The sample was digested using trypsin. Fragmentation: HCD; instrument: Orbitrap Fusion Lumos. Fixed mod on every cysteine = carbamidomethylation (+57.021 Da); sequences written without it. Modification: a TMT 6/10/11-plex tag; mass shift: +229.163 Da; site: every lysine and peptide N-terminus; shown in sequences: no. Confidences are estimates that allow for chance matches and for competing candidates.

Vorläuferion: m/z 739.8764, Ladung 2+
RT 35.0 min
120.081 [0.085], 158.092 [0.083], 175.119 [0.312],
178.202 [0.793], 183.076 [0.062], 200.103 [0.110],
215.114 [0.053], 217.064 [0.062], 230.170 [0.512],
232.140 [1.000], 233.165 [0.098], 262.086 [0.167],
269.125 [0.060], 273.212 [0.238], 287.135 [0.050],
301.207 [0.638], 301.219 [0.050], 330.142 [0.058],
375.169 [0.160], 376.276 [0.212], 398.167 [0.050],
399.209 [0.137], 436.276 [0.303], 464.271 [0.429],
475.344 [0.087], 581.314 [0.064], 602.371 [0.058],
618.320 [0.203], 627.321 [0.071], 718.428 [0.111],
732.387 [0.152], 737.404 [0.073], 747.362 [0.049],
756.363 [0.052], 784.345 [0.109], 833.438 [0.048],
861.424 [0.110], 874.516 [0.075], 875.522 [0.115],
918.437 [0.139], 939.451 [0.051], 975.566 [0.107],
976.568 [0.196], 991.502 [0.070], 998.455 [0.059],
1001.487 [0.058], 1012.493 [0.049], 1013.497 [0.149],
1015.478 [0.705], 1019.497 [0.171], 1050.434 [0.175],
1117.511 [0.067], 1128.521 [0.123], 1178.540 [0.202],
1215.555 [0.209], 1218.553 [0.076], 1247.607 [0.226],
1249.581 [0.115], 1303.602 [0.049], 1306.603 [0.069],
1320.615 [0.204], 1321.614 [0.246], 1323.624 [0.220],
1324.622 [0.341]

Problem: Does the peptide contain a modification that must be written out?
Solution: Modifications to report: none.

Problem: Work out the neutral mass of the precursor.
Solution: With 1.00728 as the proton mass, (m/z − 1.00728) × 2 = 1477.738 Da.

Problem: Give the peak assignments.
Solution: y1 175.119 | y2 232.140 | y6 618.320 | y7 747.362 | y10 1015.478 | y11 1178.540 | b1 301.207 | b2 464.271 | b5 732.387 | b6 861.424 | b8 1019.497 | b10 1247.607 | y1-NH3 158.092 | y2-NH3 215.114 | y3-NH3 330.142 | y10-NH3 998.455 | b8-H2O 1001.487 | a1 273.212 | a2 436.276 | a6 833.438 | a8 991.502 | int PGN 269.125 | int PGNE 398.167 | cleaved tag 230.170

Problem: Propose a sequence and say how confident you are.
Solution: AYPGNEGTIDGR [99%]

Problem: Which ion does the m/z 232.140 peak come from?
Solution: Ion y2 is the peak at m/z 232.140: the last 2 residues (GR), charge 1+.

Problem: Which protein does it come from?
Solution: Uncharacterized protein KIAA0930 homolog (Q3UE31), residues 60 to 71; it is shared, with other genes numbering 2.